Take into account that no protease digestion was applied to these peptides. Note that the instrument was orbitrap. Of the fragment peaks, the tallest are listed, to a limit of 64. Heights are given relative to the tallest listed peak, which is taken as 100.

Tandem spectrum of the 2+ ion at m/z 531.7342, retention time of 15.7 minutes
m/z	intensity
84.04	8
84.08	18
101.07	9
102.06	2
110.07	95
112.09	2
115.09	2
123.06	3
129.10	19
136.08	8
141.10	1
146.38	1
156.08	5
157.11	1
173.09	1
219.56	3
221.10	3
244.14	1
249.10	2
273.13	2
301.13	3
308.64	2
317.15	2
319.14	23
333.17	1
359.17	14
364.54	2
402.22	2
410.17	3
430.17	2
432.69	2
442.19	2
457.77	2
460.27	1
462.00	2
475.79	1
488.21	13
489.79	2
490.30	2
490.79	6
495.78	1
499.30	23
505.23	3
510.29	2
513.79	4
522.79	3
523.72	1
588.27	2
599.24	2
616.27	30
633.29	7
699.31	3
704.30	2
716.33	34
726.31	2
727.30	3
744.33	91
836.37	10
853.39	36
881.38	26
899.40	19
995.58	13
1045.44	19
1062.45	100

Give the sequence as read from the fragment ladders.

Precursor neutral mass is 1061.454 Da (m/z 531.7342, charge state 2+).

b series from the N-terminal end, starting value H+ (1.007):
b2 244.14: +243.13 = tentatively D + K, or R + S, order unknown
b3 359.17: +115.03 = D
b4 488.21: +129.04 = E
b5 616.27: +128.06 = Q
b6 744.33: +128.06 = Q
b7 881.38: +137.05 = H
What is left from the last b ion to MH+ less water: 163.07 = Y

The steps fix [243.13 Da]DEQQHY, where a mass stands for residues that they leave open.

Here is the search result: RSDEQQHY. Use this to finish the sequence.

- RS: calculated 243.133, observed 243.13
Its calculated mass is 1061.453 Da, and the precursor gives 1061.454.

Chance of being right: 99%
Labelled peaks:
- E-H2O immonium, 84.04
- Q immonium, 101.07
- E immonium, 102.06
- H immonium, 110.07
- R-NH3 immonium, 112.09
- Y immonium, 136.08
- b2, 244.14
- y2-H2O, 301.13
- b5++, 308.64
- y2, 319.14
- b3, 359.17
- y3-NH3, 430.17
- b7-NH3++, 432.69
- b4, 488.21
- b5-NH3, 599.24
- b5, 616.27
- y5, 704.30
- a6, 716.33
- b6-NH3, 727.30
- b6, 744.33
- a7, 853.39
- b7, 881.38
- parent, 1062.45